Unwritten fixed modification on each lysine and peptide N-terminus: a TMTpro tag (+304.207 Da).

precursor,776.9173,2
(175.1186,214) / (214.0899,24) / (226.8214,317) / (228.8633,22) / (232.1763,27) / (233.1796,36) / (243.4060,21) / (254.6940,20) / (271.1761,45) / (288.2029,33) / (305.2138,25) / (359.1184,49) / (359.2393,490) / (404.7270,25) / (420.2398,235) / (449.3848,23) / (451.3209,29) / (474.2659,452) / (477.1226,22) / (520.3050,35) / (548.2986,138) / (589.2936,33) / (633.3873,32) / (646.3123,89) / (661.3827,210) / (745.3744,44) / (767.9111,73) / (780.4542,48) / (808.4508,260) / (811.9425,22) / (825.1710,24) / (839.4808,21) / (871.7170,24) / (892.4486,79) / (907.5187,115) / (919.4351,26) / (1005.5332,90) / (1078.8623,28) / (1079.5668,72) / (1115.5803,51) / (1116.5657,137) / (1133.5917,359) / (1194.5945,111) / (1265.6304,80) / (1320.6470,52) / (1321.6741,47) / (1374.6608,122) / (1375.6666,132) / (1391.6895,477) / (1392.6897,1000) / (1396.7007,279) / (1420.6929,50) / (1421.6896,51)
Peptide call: DQLFVGDDAIR
Confidence: 99%
Mods: only the fixed ones
Calculated mass: 1551.8218 Da
Error: -1.1 ppm
Explained intensity: 55%
Bond coverage: 10 of 10
Neutral mass: 1551.820 Da
Stretches of unproven order: none
Fragment annotation:
175.12 → y_1
288.20 → y_2
359.24 → y_3
474.27 → y_4
589.29 → y_5
646.31 → y_6
892.45 → y_8
1005.53 → y_9
1133.59 → y_10
420.24 → b_1
548.30 → b_2
661.38 → b_3
808.45 → b_4
907.52 → b_5
1079.57 → b_7
1194.59 → b_8
1265.63 → b_9
271.18 → y_2-NH3
1115.58 → y_10-H2O
1116.57 → y_10-NH3
520.31 → a_2
633.39 → a_3
780.45 → a_4
767.91 → parent-H2O++
359.12 → int(GDDA)
305.21 → cleaved tag

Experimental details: Protease for the digest: trypsin. Spectra were acquired on Orbitrap Fusion Lumos.